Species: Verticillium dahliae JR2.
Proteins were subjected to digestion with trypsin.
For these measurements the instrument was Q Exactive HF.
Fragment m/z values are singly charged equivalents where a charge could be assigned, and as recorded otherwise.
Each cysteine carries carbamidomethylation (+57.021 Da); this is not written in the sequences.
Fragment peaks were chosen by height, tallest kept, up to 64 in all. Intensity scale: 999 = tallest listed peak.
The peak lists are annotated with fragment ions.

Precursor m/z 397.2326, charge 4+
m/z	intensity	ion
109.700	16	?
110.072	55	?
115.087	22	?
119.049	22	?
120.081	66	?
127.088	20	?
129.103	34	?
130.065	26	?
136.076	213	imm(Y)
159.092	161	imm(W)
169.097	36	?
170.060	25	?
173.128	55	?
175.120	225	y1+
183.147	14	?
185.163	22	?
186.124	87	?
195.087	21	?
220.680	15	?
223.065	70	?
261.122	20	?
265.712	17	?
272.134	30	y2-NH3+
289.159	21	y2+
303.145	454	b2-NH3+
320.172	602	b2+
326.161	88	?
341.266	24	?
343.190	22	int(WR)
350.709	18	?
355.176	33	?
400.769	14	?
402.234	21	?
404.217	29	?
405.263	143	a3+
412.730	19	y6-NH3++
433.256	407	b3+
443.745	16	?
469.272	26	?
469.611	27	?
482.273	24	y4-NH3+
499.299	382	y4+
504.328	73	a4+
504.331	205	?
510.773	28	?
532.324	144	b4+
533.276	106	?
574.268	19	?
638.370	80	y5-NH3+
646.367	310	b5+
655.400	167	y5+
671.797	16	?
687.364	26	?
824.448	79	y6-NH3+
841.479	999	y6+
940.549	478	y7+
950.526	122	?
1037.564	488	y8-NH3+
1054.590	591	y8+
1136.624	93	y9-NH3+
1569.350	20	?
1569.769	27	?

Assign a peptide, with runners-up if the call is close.
YRIVNVWRPLNR
Match confidence: almost certain, 99%